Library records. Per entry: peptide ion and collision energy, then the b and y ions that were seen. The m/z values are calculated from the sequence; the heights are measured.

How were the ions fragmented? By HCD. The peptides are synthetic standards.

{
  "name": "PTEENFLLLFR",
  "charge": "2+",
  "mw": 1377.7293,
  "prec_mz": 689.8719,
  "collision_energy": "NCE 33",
  "msms": [
  {"mz": 175.1190, "intensity": 852, "ann": "y1"},
  {"mz": 199.1077, "intensity": 536, "ann": "b2"},
  {"mz": 322.1874, "intensity": 347, "ann": "y2"},
  {"mz": 328.1503, "intensity": 276, "ann": "b3"},
  {"mz": 435.2714, "intensity": 319, "ann": "y3"},
  {"mz": 457.1929, "intensity": 301, "ann": "b4"},
  {"mz": 548.3555, "intensity": 226, "ann": "y4"},
  {"mz": 661.4396, "intensity": 352, "ann": "y5"},
  {"mz": 808.5080, "intensity": 344, "ann": "y6"},
  {"mz": 922.5509, "intensity": 386, "ann": "y7"},
  {"mz": 1051.5935, "intensity": 346, "ann": "y8"},
  {"mz": 1180.6361, "intensity": 784, "ann": "y9"},
  {"mz": 1281.6837, "intensity": 999, "ann": "y10"}
]
}

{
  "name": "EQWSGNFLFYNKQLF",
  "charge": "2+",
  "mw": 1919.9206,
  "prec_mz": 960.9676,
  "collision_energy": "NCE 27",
  "msms": [
  {"mz": 166.0863, "intensity": 240, "ann": "y1"},
  {"mz": 258.1085, "intensity": 999, "ann": "b2"},
  {"mz": 279.1703, "intensity": 296, "ann": "y2"},
  {"mz": 407.2289, "intensity": 109, "ann": "y3"},
  {"mz": 444.1878, "intensity": 201, "ann": "b3"},
  {"mz": 531.2198, "intensity": 120, "ann": "b4"},
  {"mz": 535.3239, "intensity": 270, "ann": "y4"},
  {"mz": 649.3668, "intensity": 432, "ann": "y5"},
  {"mz": 702.2842, "intensity": 94, "ann": "b6"},
  {"mz": 757.8568, "intensity": 61, "ann": "b12 2+"},
  {"mz": 812.4301, "intensity": 523, "ann": "y6"},
  {"mz": 821.8860, "intensity": 83, "ann": "b13 2+"},
  {"mz": 849.3526, "intensity": 111, "ann": "b7"},
  {"mz": 878.4281, "intensity": 68, "ann": "b14 2+"},
  {"mz": 959.4985, "intensity": 547, "ann": "y7"},
  {"mz": 962.4366, "intensity": 186, "ann": "b8"},
  {"mz": 1072.5826, "intensity": 302, "ann": "y8"},
  {"mz": 1109.5051, "intensity": 89, "ann": "b9"},
  {"mz": 1219.6510, "intensity": 128, "ann": "y9"},
  {"mz": 1333.6940, "intensity": 48, "ann": "y10"},
  {"mz": 1390.7155, "intensity": 176, "ann": "y11"},
  {"mz": 1477.7474, "intensity": 244, "ann": "y12"},
  {"mz": 1663.8268, "intensity": 137, "ann": "y13"}
]
}

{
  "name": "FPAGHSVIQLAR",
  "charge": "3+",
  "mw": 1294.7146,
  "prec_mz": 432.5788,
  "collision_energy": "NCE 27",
  "msms": [
  {"mz": 175.1190, "intensity": 174, "ann": "y1"},
  {"mz": 244.1530, "intensity": 17, "ann": "y4 2+"},
  {"mz": 245.1284, "intensity": 77, "ann": "b2"},
  {"mz": 246.1561, "intensity": 154, "ann": "y2"},
  {"mz": 255.6266, "intensity": 66, "ann": "b5 2+"},
  {"mz": 299.1426, "intensity": 137, "ann": "b6 2+"},
  {"mz": 300.6950, "intensity": 93, "ann": "y5 2+"},
  {"mz": 348.6768, "intensity": 67, "ann": "b7 2+"},
  {"mz": 359.2401, "intensity": 456, "ann": "y3"},
  {"mz": 405.2189, "intensity": 12, "ann": "b8 2+"},
  {"mz": 462.2747, "intensity": 212, "ann": "y8 2+"},
  {"mz": 487.2987, "intensity": 723, "ann": "y4"},
  {"mz": 490.7854, "intensity": 173, "ann": "y9 2+"},
  {"mz": 510.2459, "intensity": 53, "ann": "b5"},
  {"mz": 526.3040, "intensity": 471, "ann": "y10 2+"},
  {"mz": 574.8304, "intensity": 999, "ann": "y11 2+"},
  {"mz": 597.2780, "intensity": 63, "ann": "b6"},
  {"mz": 600.3828, "intensity": 705, "ann": "y5"},
  {"mz": 696.3464, "intensity": 112, "ann": "b7"},
  {"mz": 699.4512, "intensity": 195, "ann": "y6"},
  {"mz": 786.4832, "intensity": 384, "ann": "y7"},
  {"mz": 809.4304, "intensity": 36, "ann": "b8"},
  {"mz": 923.5421, "intensity": 26, "ann": "y8"},
  {"mz": 980.5636, "intensity": 53, "ann": "y9"},
  {"mz": 1051.6007, "intensity": 20, "ann": "y10"}
]
}

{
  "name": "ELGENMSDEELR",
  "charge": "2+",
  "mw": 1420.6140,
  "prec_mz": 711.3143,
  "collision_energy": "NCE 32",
  "msms": [
  {"mz": 175.1190, "intensity": 206, "ann": "y1"},
  {"mz": 243.1339, "intensity": 138, "ann": "b2"},
  {"mz": 288.2030, "intensity": 297, "ann": "y2"},
  {"mz": 300.1554, "intensity": 73, "ann": "b3"},
  {"mz": 417.2456, "intensity": 156, "ann": "y3"},
  {"mz": 429.1980, "intensity": 34, "ann": "b4"},
  {"mz": 440.1975, "intensity": 9, "ann": "y7 2+"},
  {"mz": 497.2189, "intensity": 26, "ann": "y8 2+"},
  {"mz": 543.2409, "intensity": 10, "ann": "b5"},
  {"mz": 546.2882, "intensity": 345, "ann": "y4"},
  {"mz": 646.7930, "intensity": 10, "ann": "y11 2+"},
  {"mz": 661.3151, "intensity": 316, "ann": "y5"},
  {"mz": 674.2814, "intensity": 10, "ann": "b6"},
  {"mz": 748.3472, "intensity": 999, "ann": "y6"},
  {"mz": 879.3876, "intensity": 456, "ann": "y7"},
  {"mz": 993.4306, "intensity": 557, "ann": "y8"},
  {"mz": 1005.3830, "intensity": 8, "ann": "b9"},
  {"mz": 1122.4731, "intensity": 94, "ann": "y9"},
  {"mz": 1179.4946, "intensity": 644, "ann": "y10"},
  {"mz": 1292.5787, "intensity": 7, "ann": "y11"}
]
}

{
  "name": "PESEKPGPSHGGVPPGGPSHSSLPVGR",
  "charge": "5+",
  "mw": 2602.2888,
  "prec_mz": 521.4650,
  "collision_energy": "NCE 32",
  "msms": [
  {"mz": 175.1190, "intensity": 47, "ann": "y1"},
  {"mz": 214.6344, "intensity": 69, "ann": "y4 2+"},
  {"mz": 227.1026, "intensity": 158, "ann": "b2"},
  {"mz": 232.1404, "intensity": 25, "ann": "y2"},
  {"mz": 314.1347, "intensity": 58, "ann": "b3"},
  {"mz": 331.2088, "intensity": 30, "ann": "y3"},
  {"mz": 349.5016, "intensity": 24, "ann": "b10 3+"},
  {"mz": 363.1768, "intensity": 17, "ann": "b7 2+"},
  {"mz": 368.5087, "intensity": 40, "ann": "b11 3+"},
  {"mz": 387.5159, "intensity": 166, "ann": "b12 3+"},
  {"mz": 416.5546, "intensity": 110, "ann": "y13 3+"},
  {"mz": 420.5387, "intensity": 61, "ann": "b13 3+"},
  {"mz": 426.7379, "intensity": 53, "ann": "y8 2+"},
  {"mz": 428.2616, "intensity": 329, "ann": "y4"},
  {"mz": 448.9055, "intensity": 552, "ann": "y14 3+"},
  {"mz": 455.2193, "intensity": 13, "ann": "b9 2+"},
  {"mz": 504.2477, "intensity": 33, "ann": "b16 3+"},
  {"mz": 518.7803, "intensity": 70, "ann": "y10 2+"},
  {"mz": 523.7487, "intensity": 51, "ann": "b10 2+"},
  {"mz": 541.3456, "intensity": 48, "ann": "y5"},
  {"mz": 547.2911, "intensity": 97, "ann": "y11 2+"},
  {"mz": 552.2595, "intensity": 47, "ann": "b11 2+"},
  {"mz": 571.2722, "intensity": 79, "ann": "b5"},
  {"mz": 575.8018, "intensity": 226, "ann": "y12 2+"},
  {"mz": 580.7702, "intensity": 453, "ann": "b12 2+"},
  {"mz": 624.3282, "intensity": 999, "ann": "y13 2+"},
  {"mz": 628.3777, "intensity": 92, "ann": "y6"},
  {"mz": 630.3027, "intensity": 616, "ann": "b20 3+"},
  {"mz": 630.3044, "intensity": 616, "ann": "b13 2+"},
  {"mz": 672.8546, "intensity": 409, "ann": "y14 2+"},
  {"mz": 678.3486, "intensity": 29, "ann": "y22 3+"},
  {"mz": 715.4097, "intensity": 170, "ann": "y7"},
  {"mz": 725.3464, "intensity": 33, "ann": "b7"},
  {"mz": 852.4686, "intensity": 41, "ann": "y8"}
]
}

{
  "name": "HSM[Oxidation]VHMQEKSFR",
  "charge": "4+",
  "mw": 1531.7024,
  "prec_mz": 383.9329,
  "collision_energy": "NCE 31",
  "msms": [
  {"mz": 161.5973, "intensity": 5, "ann": "y2 2+"},
  {"mz": 175.1190, "intensity": 236, "ann": "y1"},
  {"mz": 186.5704, "intensity": 10, "ann": "b3 2+"},
  {"mz": 205.1133, "intensity": 42, "ann": "y3 2+"},
  {"mz": 225.0982, "intensity": 103, "ann": "b2"},
  {"mz": 269.1608, "intensity": 33, "ann": "y4 2+"},
  {"mz": 304.6341, "intensity": 174, "ann": "b5 2+"},
  {"mz": 322.1874, "intensity": 281, "ann": "y2"},
  {"mz": 333.6821, "intensity": 5, "ann": "y5 2+"},
  {"mz": 354.8432, "intensity": 98, "ann": "y8 3+"},
  {"mz": 370.1544, "intensity": 73, "ann": "b6 2+"},
  {"mz": 372.1336, "intensity": 49, "ann": "b3"},
  {"mz": 387.8660, "intensity": 21, "ann": "y9 3+"},
  {"mz": 397.7114, "intensity": 14, "ann": "y6 2+"},
  {"mz": 404.5147, "intensity": 7, "ann": "b10 3+"},
  {"mz": 409.2194, "intensity": 999, "ann": "y3"},
  {"mz": 434.1837, "intensity": 120, "ann": "b7 2+"},
  {"mz": 463.2317, "intensity": 148, "ann": "y7 2+"},
  {"mz": 465.8884, "intensity": 21, "ann": "y11 3+"},
  {"mz": 471.2020, "intensity": 76, "ann": "b4"},
  {"mz": 498.7049, "intensity": 40, "ann": "b8 2+"},
  {"mz": 531.7611, "intensity": 192, "ann": "y8 2+"},
  {"mz": 537.3143, "intensity": 142, "ann": "y4"},
  {"mz": 581.2953, "intensity": 47, "ann": "y9 2+"},
  {"mz": 608.2609, "intensity": 85, "ann": "b5"},
  {"mz": 666.3569, "intensity": 97, "ann": "y5"},
  {"mz": 739.3015, "intensity": 39, "ann": "b6"},
  {"mz": 794.4155, "intensity": 71, "ann": "y6"},
  {"mz": 925.4560, "intensity": 46, "ann": "y7"}
]
}

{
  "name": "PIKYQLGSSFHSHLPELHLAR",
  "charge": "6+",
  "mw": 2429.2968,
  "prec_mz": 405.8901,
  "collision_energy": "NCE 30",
  "msms": [
  {"mz": 175.1190, "intensity": 264, "ann": "y1"},
  {"mz": 180.1237, "intensity": 19, "ann": "y3 2+"},
  {"mz": 211.1441, "intensity": 144, "ann": "b2"},
  {"mz": 246.1561, "intensity": 392, "ann": "y2"},
  {"mz": 248.6532, "intensity": 284, "ann": "y4 2+"},
  {"mz": 279.1643, "intensity": 217, "ann": "y7 3+"},
  {"mz": 305.1952, "intensity": 252, "ann": "y5 2+"},
  {"mz": 339.2391, "intensity": 23, "ann": "b3"},
  {"mz": 359.2401, "intensity": 660, "ann": "y3"},
  {"mz": 369.7165, "intensity": 90, "ann": "y6 2+"},
  {"mz": 372.2262, "intensity": 21, "ann": "b6 2+"},
  {"mz": 391.5560, "intensity": 22, "ann": "y10 3+"},
  {"mz": 400.7369, "intensity": 57, "ann": "b7 2+"},
  {"mz": 418.2429, "intensity": 999, "ann": "y7 2+"},
  {"mz": 420.2242, "intensity": 72, "ann": "b11 3+"},
  {"mz": 437.2423, "intensity": 94, "ann": "y11 3+"},
  {"mz": 449.2348, "intensity": 82, "ann": "b12 3+"},
  {"mz": 474.7849, "intensity": 26, "ann": "y8 2+"},
  {"mz": 486.2651, "intensity": 63, "ann": "y12 3+"},
  {"mz": 494.9211, "intensity": 31, "ann": "b13 3+"},
  {"mz": 496.2990, "intensity": 646, "ann": "y4"},
  {"mz": 502.3024, "intensity": 31, "ann": "b4"},
  {"mz": 515.2758, "intensity": 57, "ann": "y13 3+"},
  {"mz": 544.2864, "intensity": 67, "ann": "y14 3+"},
  {"mz": 563.2936, "intensity": 58, "ann": "y15 3+"},
  {"mz": 586.8304, "intensity": 20, "ann": "y10 2+"},
  {"mz": 609.3831, "intensity": 583, "ann": "y5"},
  {"mz": 629.8326, "intensity": 48, "ann": "b11 2+"},
  {"mz": 673.3486, "intensity": 29, "ann": "b12 2+"},
  {"mz": 738.4257, "intensity": 456, "ann": "y6"},
  {"mz": 741.8781, "intensity": 30, "ann": "b13 2+"},
  {"mz": 800.4665, "intensity": 22, "ann": "b7"},
  {"mz": 835.4785, "intensity": 422, "ann": "y7"},
  {"mz": 844.4368, "intensity": 23, "ann": "y15 2+"},
  {"mz": 948.5625, "intensity": 31, "ann": "y8"},
  {"mz": 1121.5990, "intensity": 25, "ann": "b10"}
]
}

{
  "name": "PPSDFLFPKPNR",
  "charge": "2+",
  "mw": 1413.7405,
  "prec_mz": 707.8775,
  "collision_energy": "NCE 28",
  "msms": [
  {"mz": 175.1190, "intensity": 112, "ann": "y1"},
  {"mz": 195.1128, "intensity": 63, "ann": "b2"},
  {"mz": 282.1448, "intensity": 62, "ann": "b3"},
  {"mz": 386.2146, "intensity": 156, "ann": "y3"},
  {"mz": 397.1718, "intensity": 362, "ann": "b4"},
  {"mz": 509.7953, "intensity": 33, "ann": "y8 2+"},
  {"mz": 514.3096, "intensity": 22, "ann": "y4"},
  {"mz": 544.2402, "intensity": 121, "ann": "b5"},
  {"mz": 563.8002, "intensity": 24, "ann": "b10 2+"},
  {"mz": 567.3087, "intensity": 33, "ann": "y9 2+"},
  {"mz": 610.8248, "intensity": 94, "ann": "y10 2+"},
  {"mz": 611.3624, "intensity": 575, "ann": "y5"},
  {"mz": 657.3243, "intensity": 138, "ann": "b6"},
  {"mz": 659.3511, "intensity": 999, "ann": "y11 2+"},
  {"mz": 758.4308, "intensity": 356, "ann": "y6"},
  {"mz": 804.3926, "intensity": 207, "ann": "b7"},
  {"mz": 871.5148, "intensity": 150, "ann": "y7"},
  {"mz": 1018.5833, "intensity": 280, "ann": "y8"},
  {"mz": 1029.5404, "intensity": 51, "ann": "b9"},
  {"mz": 1133.6102, "intensity": 24, "ann": "y9"},
  {"mz": 1220.6422, "intensity": 161, "ann": "y10"},
  {"mz": 1240.6361, "intensity": 45, "ann": "b11"},
  {"mz": 1317.6949, "intensity": 181, "ann": "y11"}
]
}

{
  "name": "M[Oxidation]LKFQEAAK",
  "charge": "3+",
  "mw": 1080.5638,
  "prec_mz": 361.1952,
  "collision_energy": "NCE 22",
  "msms": [
  {"mz": 147.1128, "intensity": 433, "ann": "y1"},
  {"mz": 218.1499, "intensity": 326, "ann": "y2"},
  {"mz": 261.1267, "intensity": 91, "ann": "b2"},
  {"mz": 268.6487, "intensity": 42, "ann": "b4 2+"},
  {"mz": 289.1870, "intensity": 684, "ann": "y3"},
  {"mz": 332.6780, "intensity": 36, "ann": "b5 2+"},
  {"mz": 347.1819, "intensity": 187, "ann": "y6 2+"},
  {"mz": 397.1993, "intensity": 74, "ann": "b6 2+"},
  {"mz": 411.2294, "intensity": 999, "ann": "y7 2+"},
  {"mz": 418.2296, "intensity": 694, "ann": "y4"},
  {"mz": 432.7178, "intensity": 58, "ann": "b7 2+"},
  {"mz": 467.7715, "intensity": 573, "ann": "y8 2+"},
  {"mz": 536.2901, "intensity": 214, "ann": "b4"},
  {"mz": 546.2882, "intensity": 116, "ann": "y5"},
  {"mz": 664.3487, "intensity": 96, "ann": "b5"},
  {"mz": 693.3566, "intensity": 404, "ann": "y6"},
  {"mz": 793.3913, "intensity": 51, "ann": "b6"}
]
}